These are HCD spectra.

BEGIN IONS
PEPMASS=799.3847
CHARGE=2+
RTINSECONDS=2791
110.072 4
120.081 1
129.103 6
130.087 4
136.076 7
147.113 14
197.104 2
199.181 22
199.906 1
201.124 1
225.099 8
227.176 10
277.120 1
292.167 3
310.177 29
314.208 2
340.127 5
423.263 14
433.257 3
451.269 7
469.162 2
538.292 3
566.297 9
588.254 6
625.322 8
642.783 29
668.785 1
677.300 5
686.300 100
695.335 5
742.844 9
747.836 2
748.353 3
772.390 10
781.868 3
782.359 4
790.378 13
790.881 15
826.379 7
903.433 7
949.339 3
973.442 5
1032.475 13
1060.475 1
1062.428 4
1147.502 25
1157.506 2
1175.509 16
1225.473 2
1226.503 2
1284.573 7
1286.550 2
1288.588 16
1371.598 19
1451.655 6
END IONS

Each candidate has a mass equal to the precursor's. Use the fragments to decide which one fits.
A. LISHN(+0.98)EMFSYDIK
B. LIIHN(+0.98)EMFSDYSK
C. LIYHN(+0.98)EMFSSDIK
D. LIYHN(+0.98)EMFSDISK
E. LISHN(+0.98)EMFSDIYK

E

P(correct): 99%
Identified fragments: y1 = 147.11 | y2 = 310.18 | y3 = 423.26 | y4 = 538.29 | y5 = 625.32 | y6 = 772.39 | y7 = 903.43 | y8 = 1032.48 | y9 = 1147.50 | y10 = 1284.57 | y10++ = 642.78 | y11 = 1371.60 | y11++ = 686.30 | y12++ = 742.84 | b2 = 227.18 | b3 = 314.21 | b4 = 451.27 | b5 = 566.30 | b6 = 695.34 | b7 = 826.38 | b8 = 973.44 | b9 = 1060.48 | b10 = 1175.51 | b10++ = 588.25 | b11 = 1288.59 | b12 = 1451.66 | y1-H2O = 129.10 | y1-NH3 = 130.09 | y2-H2O = 292.17 | y11-H2O++ = 677.30 | b4-H2O = 433.26 | b10-H2O = 1157.51 | a2 = 199.18 | prec-H2O++ = 790.38 | prec-NH3++ = 790.88 | internal SH-CO = 197.10 | internal IS = 201.12 | internal SH = 225.10 | internal SHN(+0.98) = 340.13 | H immonium = 110.07 | F immonium = 120.08 | Y immonium = 136.08